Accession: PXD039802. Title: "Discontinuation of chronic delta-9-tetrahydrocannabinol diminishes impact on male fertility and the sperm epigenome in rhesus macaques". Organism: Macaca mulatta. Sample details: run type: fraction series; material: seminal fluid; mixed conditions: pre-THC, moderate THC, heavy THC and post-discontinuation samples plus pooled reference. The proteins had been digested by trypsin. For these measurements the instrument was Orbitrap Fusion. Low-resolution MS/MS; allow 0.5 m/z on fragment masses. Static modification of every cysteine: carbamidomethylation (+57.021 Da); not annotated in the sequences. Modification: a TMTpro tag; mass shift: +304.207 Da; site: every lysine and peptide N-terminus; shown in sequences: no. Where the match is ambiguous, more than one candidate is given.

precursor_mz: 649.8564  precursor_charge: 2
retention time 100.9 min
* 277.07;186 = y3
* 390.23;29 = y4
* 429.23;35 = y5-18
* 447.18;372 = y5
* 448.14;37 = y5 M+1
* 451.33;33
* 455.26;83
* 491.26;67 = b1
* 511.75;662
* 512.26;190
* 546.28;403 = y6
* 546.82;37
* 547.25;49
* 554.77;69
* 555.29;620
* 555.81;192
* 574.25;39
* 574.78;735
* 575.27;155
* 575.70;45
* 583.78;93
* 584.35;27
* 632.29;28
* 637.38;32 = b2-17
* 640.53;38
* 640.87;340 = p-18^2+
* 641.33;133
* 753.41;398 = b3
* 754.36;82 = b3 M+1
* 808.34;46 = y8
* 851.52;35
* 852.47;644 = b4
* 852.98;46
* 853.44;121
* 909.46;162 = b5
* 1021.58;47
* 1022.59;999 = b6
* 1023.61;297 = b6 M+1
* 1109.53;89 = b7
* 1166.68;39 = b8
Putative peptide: WYVVGLSGN - secure, 99%
Formula: C55[13C]7H92N12[15N]2O16; Monoisotopic mass: 1297.6991 Da; Matched intensity: 55%; Bond coverage: 7 of 8; Peptide ends: one end was not made by the enzyme